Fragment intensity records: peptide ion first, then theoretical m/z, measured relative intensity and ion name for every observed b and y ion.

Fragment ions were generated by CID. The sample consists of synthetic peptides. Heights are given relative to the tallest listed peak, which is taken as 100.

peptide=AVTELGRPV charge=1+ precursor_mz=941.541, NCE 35
401.203	9	b4
514.287	9	b5
541.346	35	y5
571.309	5	b6
670.388	3	y6
727.410	100	b7
771.436	4	y7
824.462	21	b8
870.504	5	y8

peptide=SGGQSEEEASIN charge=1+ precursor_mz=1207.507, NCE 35
546.215	7	b6
675.258	7	b7
804.301	32	b8
875.338	68	b9
962.370	45	b10
1063.454	2	y10
1075.454	100	b11

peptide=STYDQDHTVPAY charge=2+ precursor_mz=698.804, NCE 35
253.118	1	y2
350.171	47	y3
550.287	1	y5
572.749	4	b10^2
595.236	1	b5
604.765	2	y10^2
608.267	14	b11^2
1045.458	2	y9
1047.438	100	b9
1208.522	1	y10
1215.528	3	b11

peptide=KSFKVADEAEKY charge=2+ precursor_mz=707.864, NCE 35
310.176	16	y2
363.203	3	b3
439.219	4	y3
462.719	4	y8^2
488.759	1	b9^2
491.298	13	b4
510.256	9	y4
526.767	3	y9^2
553.280	10	b10^2
590.366	12	b5
600.301	4	y10^2
617.327	100	b11^2
639.298	35	y5
643.817	27	y11^2
661.403	9	b6
754.325	10	y6
776.430	47	b7
825.362	26	y7
905.473	16	b8
924.431	25	y8
976.510	23	b9
1052.526	9	y9
1105.552	92	b10
1199.594	9	y10
1233.647	1	b11
1286.626	15	y11

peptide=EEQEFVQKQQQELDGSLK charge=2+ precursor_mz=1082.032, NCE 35
347.229	3	y3
387.151	14	b3
404.250	100	y4
516.194	14	b4
519.277	31	y5
632.361	39	y6
637.804	6	b10^2
663.262	19	b5
701.833	6	b11^2
750.904	8	y13^2
761.404	31	y7
762.330	47	b6
766.355	3	b12^2
822.897	6	b13^2
824.439	58	y14^2
880.410	14	b14^2
889.463	50	y8
890.389	36	b7
952.989	56	y16^2
1008.979	14	b17^2
1017.521	75	y9
1018.484	58	b8
1145.580	69	y10
1146.543	72	b9
1273.675	94	y11
1274.601	100	b10
1401.733	78	y12
1402.660	89	b11
1500.802	39	y13
1531.702	11	b12
1644.786	14	b13
1647.870	17	y14
1759.813	67	b14
1776.913	6	y15

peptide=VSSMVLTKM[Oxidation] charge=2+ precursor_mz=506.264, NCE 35
166.053	59	y1
187.108	17	b2
274.140	5	b3
294.148	35	y2
304.178	2	y5^2
369.698	2	y6^2
395.196	85	y3
405.180	23	b4
413.214	17	y7^2
423.741	7	b8^2
456.730	7	y8^2
607.348	61	y5
617.333	27	b6
718.380	21	b7
738.389	17	y6
825.421	56	y7
846.475	100	b8
912.453	13	y8

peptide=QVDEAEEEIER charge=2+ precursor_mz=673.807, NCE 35
228.134	9	b2
304.162	64	y2
343.161	4	b3
402.690	2	y6^2
417.246	85	y3
438.209	4	y7^2
472.204	9	b4
502.730	6	y8^2
543.241	13	b5
546.288	59	y4
560.244	23	y9^2
609.778	7	y10^2
801.326	5	b7
804.373	100	y6
875.411	92	y7
930.369	7	b8
1004.453	17	y8
1043.453	26	b9
1119.480	77	y9
1172.495	6	b10
1218.548	3	y10

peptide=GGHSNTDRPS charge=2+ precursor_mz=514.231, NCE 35
203.103	6	y2
252.109	12	b3
339.141	6	b4
359.204	13	y3
413.184	12	b8^2
453.184	7	b5
457.210	100	y8^2
461.710	15	b9^2
474.231	7	y4
485.720	6	y9^2
554.232	3	b6
575.278	12	y5
669.259	9	b7
689.321	22	y6
776.353	51	y7
825.360	12	b8

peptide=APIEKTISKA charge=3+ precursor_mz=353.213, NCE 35
169.097	16	b2
260.160	9	y5^2
305.182	11	y3
320.687	2	b6^2
324.208	50	y6^2
388.729	7	y7^2
411.224	2	b4
418.266	7	y4
445.271	91	y8^2
484.792	11	b9^2
493.798	100	y9^2
519.314	5	y5
539.319	11	b5

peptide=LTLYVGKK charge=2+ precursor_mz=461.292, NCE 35
147.113	3	y1
215.139	26	b2
216.152	2	y4^2
275.208	1	y2
328.223	2	b3
332.229	13	y3
354.226	20	y6^2
388.239	1	b7^2
404.750	32	y7^2
431.298	24	y4
491.286	4	b4
590.355	4	b5
594.361	46	y5
647.376	1	b6
707.445	100	y6
775.471	4	b7
808.493	19	y7

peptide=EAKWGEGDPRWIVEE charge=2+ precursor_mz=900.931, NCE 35
515.261	5	b4
572.283	2	b5
656.807	1	b11^2
701.325	2	b6
713.349	4	b12^2
736.844	2	y12^2
758.347	1	b7
762.883	8	b13^2
800.891	4	y13^2
827.405	11	b14^2
836.410	6	y14^2
873.374	54	b8
928.489	100	y7
1100.537	3	y9
1126.528	2	b10
1229.580	2	y10
1286.601	8	y11
1425.691	2	b12
1472.680	6	y12

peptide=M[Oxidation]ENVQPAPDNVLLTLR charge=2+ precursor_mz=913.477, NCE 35
277.085	2	b2
389.251	4	y3
391.128	7	b3
472.282	2	y8^2
490.197	17	b4
502.335	5	y4
520.809	1	y9^2
604.854	2	y11^2
615.419	6	y5
618.255	16	b5
668.883	2	y12^2
714.487	2	y6
715.308	2	b6
718.417	3	y13^2
775.438	4	y14^2
786.345	9	b7
828.530	7	y7
839.960	5	y15^2
883.398	5	b8
943.557	1	y8
998.425	1	b9
1040.610	25	y9
1111.647	4	y10
1112.468	2	b10
1208.700	100	y11
1211.536	4	b11
1324.620	2	b12
1336.758	10	y12
1435.827	3	y13
1437.704	4	b13
1538.752	1	b14
1549.870	1	y14
1651.836	2	b15